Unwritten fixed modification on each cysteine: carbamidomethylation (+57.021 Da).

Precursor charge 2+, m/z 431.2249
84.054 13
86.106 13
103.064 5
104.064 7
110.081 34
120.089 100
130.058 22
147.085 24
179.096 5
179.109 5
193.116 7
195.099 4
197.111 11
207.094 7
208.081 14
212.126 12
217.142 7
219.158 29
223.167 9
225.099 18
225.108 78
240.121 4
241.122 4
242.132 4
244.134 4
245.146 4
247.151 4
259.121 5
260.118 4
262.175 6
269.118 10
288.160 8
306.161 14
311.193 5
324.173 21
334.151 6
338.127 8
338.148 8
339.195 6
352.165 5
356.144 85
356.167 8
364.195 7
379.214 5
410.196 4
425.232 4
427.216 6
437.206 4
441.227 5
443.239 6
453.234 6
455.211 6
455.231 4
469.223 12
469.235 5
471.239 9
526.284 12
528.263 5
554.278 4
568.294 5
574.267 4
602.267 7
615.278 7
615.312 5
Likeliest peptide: FVSHMLQ
ID confidence: 90%
Mods: none
Chemical formula: C39H60N10O10S
Calculated monoisotopic mass: 860.4215 Da
Precursor mass error: +16.0 ppm
Matched intensity: 3%
Bonds covered: 3 of 6
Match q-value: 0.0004
Precursor neutral mass: 860.435 Da
Order not fixed by the main ion series: F1-S3, L6-Q7
Ions assigned:
* 471.239 = b4
* 602.267 = b5
* 443.239 = a4
* 528.263 = y4

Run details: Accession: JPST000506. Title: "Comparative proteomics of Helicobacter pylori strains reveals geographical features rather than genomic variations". The sample: organism: Helicobacter pylori. Digestion of the proteins employed trypsin.